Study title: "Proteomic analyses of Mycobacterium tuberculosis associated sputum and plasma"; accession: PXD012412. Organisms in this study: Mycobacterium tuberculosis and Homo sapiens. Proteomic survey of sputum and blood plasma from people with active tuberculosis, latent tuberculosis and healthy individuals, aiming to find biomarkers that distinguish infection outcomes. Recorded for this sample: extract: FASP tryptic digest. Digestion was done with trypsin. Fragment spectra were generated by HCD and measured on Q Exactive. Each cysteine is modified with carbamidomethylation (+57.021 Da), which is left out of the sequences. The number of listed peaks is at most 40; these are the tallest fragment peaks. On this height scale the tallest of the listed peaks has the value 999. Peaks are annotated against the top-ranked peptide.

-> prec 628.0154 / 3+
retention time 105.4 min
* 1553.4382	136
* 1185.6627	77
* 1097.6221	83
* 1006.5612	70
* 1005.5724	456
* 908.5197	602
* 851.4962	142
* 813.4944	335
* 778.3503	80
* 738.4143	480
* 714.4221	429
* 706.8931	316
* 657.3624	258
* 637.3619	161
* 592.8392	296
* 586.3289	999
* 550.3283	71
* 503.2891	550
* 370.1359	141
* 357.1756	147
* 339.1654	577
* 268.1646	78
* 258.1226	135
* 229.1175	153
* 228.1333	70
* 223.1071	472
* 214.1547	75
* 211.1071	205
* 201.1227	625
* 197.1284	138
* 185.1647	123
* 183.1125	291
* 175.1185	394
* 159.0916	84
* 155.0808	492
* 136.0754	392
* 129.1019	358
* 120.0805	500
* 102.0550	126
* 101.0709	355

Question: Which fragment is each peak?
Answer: 175.1185 is y_1, 550.3283 is y_4, 637.3619 is y_5, 738.4143 is y_6, 851.4962 is y_7, 908.5197 is y_8, 1005.5724 is y_9, 503.2891 is y_9++, 197.1284 is b_2-H2O, 268.1646 is internal PGL, 136.0754 is Y immonium

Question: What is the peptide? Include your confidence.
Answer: TLGNIKSYPGLTSYLVR [0.99]

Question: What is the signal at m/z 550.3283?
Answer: The identity of the m/z 550.3283 peak is y_4: the last 4 residues (YLVR), charge 1+.

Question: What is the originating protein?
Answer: Neutrophil gelatinase-associated lipocalin (LCN2, P80188, Homo sapiens), residues 113 to 129.